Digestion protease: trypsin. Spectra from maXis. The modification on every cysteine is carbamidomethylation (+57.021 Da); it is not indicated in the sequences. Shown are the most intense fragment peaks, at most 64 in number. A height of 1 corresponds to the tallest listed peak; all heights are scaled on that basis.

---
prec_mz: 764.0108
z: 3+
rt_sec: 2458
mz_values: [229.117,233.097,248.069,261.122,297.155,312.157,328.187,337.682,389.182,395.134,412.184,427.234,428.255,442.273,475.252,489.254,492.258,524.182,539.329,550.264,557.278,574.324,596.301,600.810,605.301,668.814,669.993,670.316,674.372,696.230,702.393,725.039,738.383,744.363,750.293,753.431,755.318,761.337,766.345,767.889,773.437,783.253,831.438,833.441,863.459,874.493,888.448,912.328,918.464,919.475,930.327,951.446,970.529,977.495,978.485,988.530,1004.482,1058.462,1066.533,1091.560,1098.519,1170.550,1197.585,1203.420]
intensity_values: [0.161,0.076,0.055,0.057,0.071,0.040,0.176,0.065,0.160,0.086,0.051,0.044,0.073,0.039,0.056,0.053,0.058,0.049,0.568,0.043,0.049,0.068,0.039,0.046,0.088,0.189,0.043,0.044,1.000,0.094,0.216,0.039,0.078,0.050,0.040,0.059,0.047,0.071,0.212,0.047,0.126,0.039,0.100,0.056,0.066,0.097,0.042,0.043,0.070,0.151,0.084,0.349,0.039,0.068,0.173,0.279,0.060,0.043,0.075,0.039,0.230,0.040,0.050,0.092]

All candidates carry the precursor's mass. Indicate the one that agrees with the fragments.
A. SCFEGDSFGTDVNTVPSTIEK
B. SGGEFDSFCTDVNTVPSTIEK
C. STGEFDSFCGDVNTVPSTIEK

SCFEGDSFGTDVNTVPSTIEK, candidate A. The counts of b and y ions that match are 11 for A, 5 for B and 5 for C.

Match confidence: 0.99
What each peak is:
| m/z | ion |
|---|---|
| 248.069 | b_2 |
| 395.134 | b_3 |
| 524.182 | b_4 |
| 674.372 | y_6 |
| 696.230 | b_6 |
| 773.437 | y_7 |
| 783.253 | b_7 |
| 874.493 | y_8 |
| 912.328 | b_8-H2O |
| 930.327 | b_8 |
| 970.529 | y_9-H2O |
| 988.530 | y_9 |
| 1203.420 | b_11 |